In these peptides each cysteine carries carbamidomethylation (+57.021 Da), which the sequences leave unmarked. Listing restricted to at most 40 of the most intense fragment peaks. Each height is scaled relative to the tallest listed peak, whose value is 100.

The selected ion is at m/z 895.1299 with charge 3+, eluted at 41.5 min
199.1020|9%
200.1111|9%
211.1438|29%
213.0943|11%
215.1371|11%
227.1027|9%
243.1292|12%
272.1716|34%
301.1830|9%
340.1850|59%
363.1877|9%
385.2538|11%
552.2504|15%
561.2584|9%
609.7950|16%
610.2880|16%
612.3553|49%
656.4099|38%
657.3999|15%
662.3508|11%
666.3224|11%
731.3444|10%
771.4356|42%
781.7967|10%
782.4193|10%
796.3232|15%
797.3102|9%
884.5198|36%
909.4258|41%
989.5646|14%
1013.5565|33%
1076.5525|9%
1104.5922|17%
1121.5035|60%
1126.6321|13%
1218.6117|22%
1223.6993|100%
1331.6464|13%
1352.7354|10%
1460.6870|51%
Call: AQCLAHDLPDPLEPLEIDGTLLPR (0.90)
PTMs: only the fixed ones; Precursor mass error: -0.3 ppm; Explained intensity: 74%; Backbone bonds with an ion: 11 of 23; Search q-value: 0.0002; Organism: Escherichia coli; Order taken from the database: A1-L8, P9-D10, P11-L12, G19-L21, P23-R24
Ion assignments:
  211.1438 internal LP
  215.1371 internal TL
  227.1027 internal EP
  272.1716 y_2
  340.1850 internal PLE
  385.2538 y_3
  552.2504 b_10-H2O^2
  561.2584 b_10^2
  612.3553 y_11^2
  656.4099 y_6
  666.3224 b_12^2
  771.4356 y_7
  884.5198 y_8
  909.4258 b_8
  1013.5565 y_9
  1121.5035 b_10
  1126.6321 y_10
  1223.6993 y_11
  1331.6464 b_12
  1352.7354 y_12
  1460.6870 b_13

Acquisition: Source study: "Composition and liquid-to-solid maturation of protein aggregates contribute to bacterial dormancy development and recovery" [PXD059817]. Sample organism: Escherichia coli. Cells lysed by homogenizer and sonication; aggregate pellet washed with Triton X-100/deoxycholate, solubilized in 8 M urea, reduced, alkylated, trypsin digested, C18 cleaned; nano-LC C18 reverse phase, Q Exactive HF positive mode DDA top 10. Experimental condition: material: cells; extract: insoluble protein aggregates (detergent-washed pellet). Proteolysis: trypsin. Instrument = Q Exactive HF.